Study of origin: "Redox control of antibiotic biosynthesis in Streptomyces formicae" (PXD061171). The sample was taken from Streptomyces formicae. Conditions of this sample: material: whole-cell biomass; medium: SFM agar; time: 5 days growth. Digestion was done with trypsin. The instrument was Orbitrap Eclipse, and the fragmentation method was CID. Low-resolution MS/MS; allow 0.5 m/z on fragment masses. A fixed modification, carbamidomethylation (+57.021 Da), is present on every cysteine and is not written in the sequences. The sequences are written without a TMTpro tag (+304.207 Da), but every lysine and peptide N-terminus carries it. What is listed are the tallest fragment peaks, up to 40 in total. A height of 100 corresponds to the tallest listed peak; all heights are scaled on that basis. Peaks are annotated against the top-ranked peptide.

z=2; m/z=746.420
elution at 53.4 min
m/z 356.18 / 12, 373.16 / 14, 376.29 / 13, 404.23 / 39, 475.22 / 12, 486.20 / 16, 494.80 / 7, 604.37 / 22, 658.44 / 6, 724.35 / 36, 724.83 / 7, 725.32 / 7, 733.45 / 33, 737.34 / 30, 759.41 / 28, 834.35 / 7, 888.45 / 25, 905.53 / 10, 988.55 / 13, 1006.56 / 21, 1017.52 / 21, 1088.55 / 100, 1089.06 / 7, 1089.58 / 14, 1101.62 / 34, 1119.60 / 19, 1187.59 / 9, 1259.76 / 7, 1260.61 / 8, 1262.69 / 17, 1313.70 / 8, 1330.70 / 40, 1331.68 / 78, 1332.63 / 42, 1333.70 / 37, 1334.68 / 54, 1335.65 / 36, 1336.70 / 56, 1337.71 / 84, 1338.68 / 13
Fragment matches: y3-NH3 (356.18), y3 (373.16), a1 (376.29), b1 (404.23), b2 (475.22), y4 (486.20), b3 (604.37), y6 (658.44), b4 (733.45), prec-H2O++ (737.34), y7 (759.41), b5 (834.35), y8 (888.45), b6 (905.53), b7-H2O (988.55), b7 (1006.56), y9 (1017.52), y10 (1088.55), b8-H2O (1101.62), b8 (1119.60)
Possible identities:
1. VAEETATLPTR (secure, 99%)
Modifications: only the fixed ones
Calculated monoisotopic mass: 1490.8265 Da
Intensity explained: 46%
Cleavages seen: 8 of 10
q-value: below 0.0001
Taxon: Streptomyces formicae
Precursor neutral mass: 1490.825 Da
Order taken from the database: P9-R11